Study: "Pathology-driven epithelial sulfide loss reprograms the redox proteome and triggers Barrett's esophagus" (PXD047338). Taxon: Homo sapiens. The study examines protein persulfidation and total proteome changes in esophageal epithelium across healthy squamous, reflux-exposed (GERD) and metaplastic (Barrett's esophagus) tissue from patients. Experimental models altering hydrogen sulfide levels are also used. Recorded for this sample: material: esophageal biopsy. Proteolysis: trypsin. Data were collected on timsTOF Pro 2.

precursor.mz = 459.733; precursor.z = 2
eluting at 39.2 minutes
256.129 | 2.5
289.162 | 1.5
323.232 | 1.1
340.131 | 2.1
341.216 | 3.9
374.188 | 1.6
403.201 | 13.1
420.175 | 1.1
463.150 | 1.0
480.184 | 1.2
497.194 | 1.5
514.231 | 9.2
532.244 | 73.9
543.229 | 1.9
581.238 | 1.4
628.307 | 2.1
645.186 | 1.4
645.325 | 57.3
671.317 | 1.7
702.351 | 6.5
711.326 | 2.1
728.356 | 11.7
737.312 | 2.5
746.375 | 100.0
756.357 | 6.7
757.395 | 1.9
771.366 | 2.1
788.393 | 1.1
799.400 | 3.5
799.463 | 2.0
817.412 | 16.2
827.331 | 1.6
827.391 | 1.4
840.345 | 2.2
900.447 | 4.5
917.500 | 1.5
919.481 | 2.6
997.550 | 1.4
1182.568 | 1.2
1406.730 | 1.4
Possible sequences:
1. TATIENNR, 99%
PTMs: none | Intensity explained: 82% | Backbone bonds with an ion: 6 of 7 | From protein: Keratin, type I cytoskeletal 13 (KRT13, P13646) | Location: 168-175 | Precursor neutral mass: 917.451 Da | Termini: one end was not made by the enzyme
Peak identities: 289.162 -> y2+ +NR, 403.201 -> y3+ +N, 532.244 -> y4+ +E, 645.325 -> y5+ +I, 746.375 -> y6+ +T, 817.412 -> y7+ +A, 514.231 -> y4-H2O+, 628.307 -> y5-NH3+, 728.356 -> y6-H2O+, 799.400 -> y7-H2O+, 256.129 -> b3-H2O+